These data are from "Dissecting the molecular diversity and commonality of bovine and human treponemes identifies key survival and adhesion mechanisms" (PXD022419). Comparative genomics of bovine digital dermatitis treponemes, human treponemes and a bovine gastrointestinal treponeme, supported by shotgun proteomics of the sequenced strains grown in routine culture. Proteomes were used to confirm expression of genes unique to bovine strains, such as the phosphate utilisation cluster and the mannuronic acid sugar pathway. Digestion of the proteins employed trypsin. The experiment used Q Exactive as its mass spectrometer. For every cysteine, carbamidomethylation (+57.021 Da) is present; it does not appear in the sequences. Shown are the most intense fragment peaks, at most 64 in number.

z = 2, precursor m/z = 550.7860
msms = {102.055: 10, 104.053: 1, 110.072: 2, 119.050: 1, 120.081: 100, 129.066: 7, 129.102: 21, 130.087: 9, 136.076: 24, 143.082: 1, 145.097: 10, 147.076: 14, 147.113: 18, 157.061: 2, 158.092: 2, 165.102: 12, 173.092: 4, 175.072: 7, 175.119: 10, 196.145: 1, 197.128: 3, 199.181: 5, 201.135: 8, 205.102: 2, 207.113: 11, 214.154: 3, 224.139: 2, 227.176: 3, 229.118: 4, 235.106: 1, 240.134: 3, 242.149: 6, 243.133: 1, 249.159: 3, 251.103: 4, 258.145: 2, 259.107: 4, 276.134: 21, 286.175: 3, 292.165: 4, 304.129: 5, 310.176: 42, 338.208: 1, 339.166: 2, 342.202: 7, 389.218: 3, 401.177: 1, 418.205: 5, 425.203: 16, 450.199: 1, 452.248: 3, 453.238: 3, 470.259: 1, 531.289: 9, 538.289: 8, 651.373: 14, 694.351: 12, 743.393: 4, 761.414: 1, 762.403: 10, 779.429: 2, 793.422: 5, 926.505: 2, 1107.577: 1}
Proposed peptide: SSFQLIDYK
Est. probability: 0.99
Formula: C51H77N11O16
Error: +2.2 ppm
Explained intensity: 72%
Order taken from the database: none
Explained peaks: 147.11 y1; 310.18 y2; 425.20 y3; 538.29 y4; 651.37 y5; 779.43 y6; 926.51 y7; 175.07 b2; 450.20 b4; 129.10 y1-H2O; 130.09 y1-NH3; 292.17 y2-H2O; 761.41 y6-H2O; 762.40 y6-NH3; 157.06 b2-H2O; 304.13 b3-H2O; 147.08 a2; 199.18 LI-CO internal; 207.11 SF-CO internal; 214.15 QL-CO internal; 227.18 LI internal; 229.12 ID internal; 235.11 SF internal; 242.15 QL internal; 276.13 FQ internal; 342.20 LID internal; 389.22 FQL internal; 470.26 QLID internal; 120.08 F immonium; 136.08 Y immonium
Probably mixed in: TAIEKEAIVYLQDR/3 at m/z 550.30, with 173.09 b2; 175.12 y1; 286.18 b3; 418.21 y3; 531.29 y4; 694.35 y5; 743.39 b7; 793.42 y6